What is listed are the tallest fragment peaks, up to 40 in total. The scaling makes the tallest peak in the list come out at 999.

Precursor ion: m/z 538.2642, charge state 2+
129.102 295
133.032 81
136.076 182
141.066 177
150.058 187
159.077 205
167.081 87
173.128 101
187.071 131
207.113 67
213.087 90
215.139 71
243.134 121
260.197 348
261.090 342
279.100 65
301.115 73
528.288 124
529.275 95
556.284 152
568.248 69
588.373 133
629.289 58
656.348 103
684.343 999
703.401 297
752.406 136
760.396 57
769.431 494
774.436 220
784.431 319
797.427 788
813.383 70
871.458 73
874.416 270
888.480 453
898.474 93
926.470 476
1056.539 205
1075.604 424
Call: GERNVQIEM
Confidence: confident
Alternatives: -
Elemental formula: C43H74N14O16S
Precursor mass error: +1.0 ppm
Cleavages seen: 5 of 8
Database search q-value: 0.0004
Protein's organism: Homo sapiens
Precursor neutral mass: 1074.514 Da
Order not shown by the fragments: G1-E2, R3-V5
Fragment matches:
129.102 295 ?
133.032 81 ?
136.076 182 ?
141.066 177 ?
150.058 187 y1
159.077 205 a2
167.081 87 ?
173.128 101 ?
187.071 131 b2
207.113 67 ?
213.087 90 ?
215.139 71 ?
243.134 121 ?
260.197 348 ?
261.090 342 y2-H2O
279.100 65 y2
301.115 73 ?
528.288 124 a5
529.275 95 ?
556.284 152 b5
568.248 69 ?
588.373 133 ?
629.289 58 ?
656.348 103 a6
684.343 999 b6
703.401 297 ?
752.406 136 ?
760.396 57 ?
769.431 494 a7
774.436 220 ?
784.431 319 ?
797.427 788 b7
813.383 70 ?
871.458 73 ?
874.416 270 ?
888.480 453 ?
898.474 93 a8
926.470 476 b8
1056.539 205 ?
1075.604 424 ?
Looks chimeric with: GENADSQIKL (2+, m/z 537.78): y2 at 260.197, b3 at 301.115, y5 at 588.373, y6 at 703.401, y7 at 774.436, y8 at 888.480

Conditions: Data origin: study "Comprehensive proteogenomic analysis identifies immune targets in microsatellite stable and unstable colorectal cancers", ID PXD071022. Organism: Homo sapiens. Frozen tumour tissue was homogenised and lysed in CHAPS. MHC I complexes were immunoprecipitated with W6/32, eluted with acid and peptides desalted on C18 stage tips. Runs used a nanoLC Aurora 25 cm C18 column with a 106 min gradient on an Orbitrap Ascend in DDA mode. Sample preparation did not include digestion with a protease. Measurements were performed with Orbitrap Ascend as the instrument.